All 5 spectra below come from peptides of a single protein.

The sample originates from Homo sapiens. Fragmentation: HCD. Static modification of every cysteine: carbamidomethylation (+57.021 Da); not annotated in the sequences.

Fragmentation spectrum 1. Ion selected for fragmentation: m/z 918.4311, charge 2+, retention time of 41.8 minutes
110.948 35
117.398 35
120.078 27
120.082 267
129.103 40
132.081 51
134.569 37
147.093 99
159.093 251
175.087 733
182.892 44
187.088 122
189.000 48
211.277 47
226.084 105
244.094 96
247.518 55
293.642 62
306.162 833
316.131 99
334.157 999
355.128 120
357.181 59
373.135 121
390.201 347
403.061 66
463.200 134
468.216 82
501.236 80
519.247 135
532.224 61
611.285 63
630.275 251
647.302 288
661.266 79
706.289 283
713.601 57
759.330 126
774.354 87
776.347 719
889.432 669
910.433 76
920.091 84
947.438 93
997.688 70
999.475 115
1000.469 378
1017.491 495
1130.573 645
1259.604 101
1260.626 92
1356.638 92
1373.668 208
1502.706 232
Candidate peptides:
#1 FWENELQIEQENEK (confidence 99%)
Assignments:
120.082  imm(F)
129.103  y1-H2O
159.093  imm(W)
226.084  int. EN-H2O
244.094  int. EN
306.162  a2
316.131  int. WE
334.157  b2
355.128  int. ENE-H2O
357.181  int. NEL
373.135  int. ENE
390.201  y3
463.200  b3
501.236  y4-H2O
519.247  y4
630.275  y5-NH3
647.302  y5
706.289  b5
776.347  y6
889.432  y7
947.438  b7
999.475  y8-H2O
1000.469  y8-NH3
1017.491  y8
1130.573  y9
1356.638  y11-NH3
1373.668  y11
1502.706  y12

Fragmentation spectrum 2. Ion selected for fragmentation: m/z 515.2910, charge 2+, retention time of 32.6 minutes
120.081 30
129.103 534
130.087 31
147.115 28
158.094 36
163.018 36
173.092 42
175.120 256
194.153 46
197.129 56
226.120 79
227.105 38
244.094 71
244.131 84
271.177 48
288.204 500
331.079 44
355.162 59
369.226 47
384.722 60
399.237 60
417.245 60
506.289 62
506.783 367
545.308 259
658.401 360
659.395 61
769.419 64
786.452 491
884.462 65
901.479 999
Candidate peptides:
#1 KDQLQEIR (confidence 99%)
Assignments:
158.094  y1-NH3
175.120  y1
226.120  b2-H2O
227.105  b2-NH3
244.094  int. DQ
244.131  b2
271.177  y2-NH3
288.204  y2
355.162  b3-NH3
384.722  y6-H2O²⁺
399.237  y3-H2O
417.245  y3
506.289  parent-H2O²⁺
506.783  parent-NH3²⁺
545.308  y4
769.419  y6-NH3
786.452  y6
901.479  y7

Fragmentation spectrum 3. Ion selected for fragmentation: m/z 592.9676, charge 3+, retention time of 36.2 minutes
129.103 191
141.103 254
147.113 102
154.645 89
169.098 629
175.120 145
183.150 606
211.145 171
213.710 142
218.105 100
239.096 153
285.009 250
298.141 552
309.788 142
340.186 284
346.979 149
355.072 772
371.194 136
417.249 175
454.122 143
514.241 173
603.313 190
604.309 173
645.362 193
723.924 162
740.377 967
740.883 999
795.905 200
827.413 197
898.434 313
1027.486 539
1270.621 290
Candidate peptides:
#1 PAEPIEIEASHADIER (confidence 99%)
Assignments:
141.103  a2
169.098  b2
175.120  y1
183.150  int. PI-CO
211.145  int. PI
298.141  b3
340.186  int. EPI
417.249  y3
514.241  y9²⁺
603.313  y5
740.377  y6
795.905  y14-H2O²⁺
827.413  y7
898.434  y8
1027.486  y9

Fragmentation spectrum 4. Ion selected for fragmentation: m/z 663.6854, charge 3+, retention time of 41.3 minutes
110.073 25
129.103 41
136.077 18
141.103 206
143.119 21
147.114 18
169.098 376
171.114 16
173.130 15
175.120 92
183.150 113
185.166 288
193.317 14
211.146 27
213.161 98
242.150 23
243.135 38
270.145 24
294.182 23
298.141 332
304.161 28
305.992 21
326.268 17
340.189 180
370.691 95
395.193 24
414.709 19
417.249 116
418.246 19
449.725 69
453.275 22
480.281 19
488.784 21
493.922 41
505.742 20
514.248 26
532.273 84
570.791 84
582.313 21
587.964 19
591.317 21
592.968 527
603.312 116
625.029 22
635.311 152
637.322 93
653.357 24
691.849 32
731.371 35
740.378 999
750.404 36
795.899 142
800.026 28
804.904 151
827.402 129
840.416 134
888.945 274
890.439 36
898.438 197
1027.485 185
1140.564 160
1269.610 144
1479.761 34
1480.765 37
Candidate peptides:
#1 VLPAEPIEIEASHADIER (confidence 99%)
Assignments:
110.073  imm(H)
141.103  int. PA-CO
169.098  int. PA
175.120  y1
183.150  int. LP-CO
185.166  a2
211.146  int. LP
213.161  b2
243.135  int. IE
298.141  int. PAE
304.161  y2
340.189  int. EPI
370.691  y6²⁺
395.193  int. PAEP
417.249  y3
449.725  y8²⁺
453.275  int. PIEI
514.248  y9²⁺
532.273  y4
570.791  y10²⁺
582.313  int. PIEIE
592.968  y16³⁺
603.312  y5
635.311  y11²⁺
637.322  int. PAEPIE
653.357  int. PIEIEA
691.849  y12²⁺
731.371  y13-H2O²⁺
740.378  y6
795.899  y14-H2O²⁺
804.904  y14²⁺
827.402  y7
840.416  y15²⁺
888.945  y16²⁺
898.438  y8
1027.485  y9
1140.564  y10
1269.610  y11
1479.761  y13
1480.765  y13 13C

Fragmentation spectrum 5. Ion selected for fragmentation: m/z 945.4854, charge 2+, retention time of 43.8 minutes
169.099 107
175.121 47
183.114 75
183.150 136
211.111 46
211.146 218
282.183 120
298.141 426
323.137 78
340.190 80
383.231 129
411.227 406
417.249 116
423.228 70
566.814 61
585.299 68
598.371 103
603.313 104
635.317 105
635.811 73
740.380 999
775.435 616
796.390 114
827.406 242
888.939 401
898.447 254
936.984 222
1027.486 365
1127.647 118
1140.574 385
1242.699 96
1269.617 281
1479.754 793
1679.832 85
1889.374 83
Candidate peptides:
#1 LPAEPIEIEASHADIER (confidence 99%)
Assignments:
169.099  int. PA
175.121  y1
183.150  a2
211.146  b2
282.183  b3
298.141  int. PAE
340.190  int. EPI
383.231  a4
411.227  b4
417.249  y3
585.299  y5-H2O
603.313  y5
635.317  y11²⁺
740.380  y6
796.390  y14-NH3²⁺
827.406  y7
888.939  y16²⁺
898.447  y8
936.984  parent-NH3²⁺
1027.486  y9
1140.574  y10
1269.617  y11
1479.754  y13
1679.832  y15

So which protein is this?
Ras association domain-containing protein 8 (RASSF8, Q8NHQ8).

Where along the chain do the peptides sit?
FWENELQIEQENEK (225-238), KDQLQEIR (241-248), VLPAEPIEIEASHADIER (362-379), LPAEPIEIEASHADIER (363-379), PAEPIEIEASHADIER (364-379).

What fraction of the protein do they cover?
Coverage: 40 of 419 residues, 10%.